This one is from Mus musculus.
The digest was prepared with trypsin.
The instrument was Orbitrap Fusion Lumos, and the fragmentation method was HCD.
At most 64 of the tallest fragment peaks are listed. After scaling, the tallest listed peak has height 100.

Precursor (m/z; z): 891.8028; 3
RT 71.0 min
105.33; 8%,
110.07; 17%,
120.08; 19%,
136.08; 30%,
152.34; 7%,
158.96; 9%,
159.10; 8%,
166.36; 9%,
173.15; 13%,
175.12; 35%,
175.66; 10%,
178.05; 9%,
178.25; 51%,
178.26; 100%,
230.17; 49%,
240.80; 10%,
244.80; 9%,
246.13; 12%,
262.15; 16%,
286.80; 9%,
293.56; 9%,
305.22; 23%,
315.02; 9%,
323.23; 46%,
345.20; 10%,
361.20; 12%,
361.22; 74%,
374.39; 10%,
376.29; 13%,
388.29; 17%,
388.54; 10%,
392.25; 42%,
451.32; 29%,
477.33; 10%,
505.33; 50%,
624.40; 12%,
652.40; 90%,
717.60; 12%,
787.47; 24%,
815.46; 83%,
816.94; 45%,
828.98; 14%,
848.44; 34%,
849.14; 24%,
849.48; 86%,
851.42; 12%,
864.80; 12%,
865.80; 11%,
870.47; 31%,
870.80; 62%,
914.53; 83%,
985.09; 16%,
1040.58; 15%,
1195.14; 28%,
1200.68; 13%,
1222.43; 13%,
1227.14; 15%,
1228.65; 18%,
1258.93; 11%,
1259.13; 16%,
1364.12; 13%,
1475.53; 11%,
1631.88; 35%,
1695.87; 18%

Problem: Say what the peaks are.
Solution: imm F 120.08 | imm Y 136.08 | y1 175.12 | y2 262.15 | intact tag 305.22 | y3 361.22 | b1 392.25 | a2 477.33 | b2 505.33 | a3 624.40 | b3 652.40 | a4 787.47 | b4 815.46 | p-CH4SO 3+ 870.47 | p-CH4SO 3+ isotope 870.80 | b5 914.53 | y12-CH4SO 1695.87

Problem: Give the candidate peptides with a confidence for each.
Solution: [+304.2071]-SIFYVPEM[+15.9949]K[+304.2071]PSM[+15.9949]FDVSR [99%]

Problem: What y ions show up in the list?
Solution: y1, y2 and y3.

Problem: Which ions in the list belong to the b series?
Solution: b1, b2, b3, b4 and b5.